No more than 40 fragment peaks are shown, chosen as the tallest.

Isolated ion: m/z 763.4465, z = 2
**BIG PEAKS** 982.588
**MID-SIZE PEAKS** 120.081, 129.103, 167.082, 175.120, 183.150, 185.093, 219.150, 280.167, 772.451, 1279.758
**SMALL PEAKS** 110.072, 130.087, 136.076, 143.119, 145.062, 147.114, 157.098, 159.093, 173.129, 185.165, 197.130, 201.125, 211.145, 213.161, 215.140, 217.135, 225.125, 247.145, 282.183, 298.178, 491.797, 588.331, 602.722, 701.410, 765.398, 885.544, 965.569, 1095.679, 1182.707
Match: VFPSLPIAINWLR
Conf.: very strong
Elemental formula: C75H116N18O16 | Calculated mass: 1524.8817 Da | Error: -2.1 ppm | Share of listed intensity explained: 84% | Bonds covered: 9 of 12 | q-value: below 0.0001 | Order not fixed by the main ion series: V1-F2, N10-L12
Peak labels:
120.081  immonium F
157.098  internal PS-CO
159.093  immonium W
167.082  internal PS-H2O
173.129  internal SL-CO
175.120  y1
183.150  internal LP-CO
185.093  internal PS
201.125  internal SL
211.145  internal LP
219.150  a2
247.145  b2
280.167  internal PSL-H2O
282.183  internal PIA
298.178  internal PSL
491.797  y8(2+)
588.331  y4
701.410  y5
772.451  y6
885.544  y7
965.569  y8-NH3
982.588  y8
1095.679  y9
1182.707  y10
1279.758  y11

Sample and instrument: Protein digestion was performed with trypsin. MS/MS fragmentation: HCD.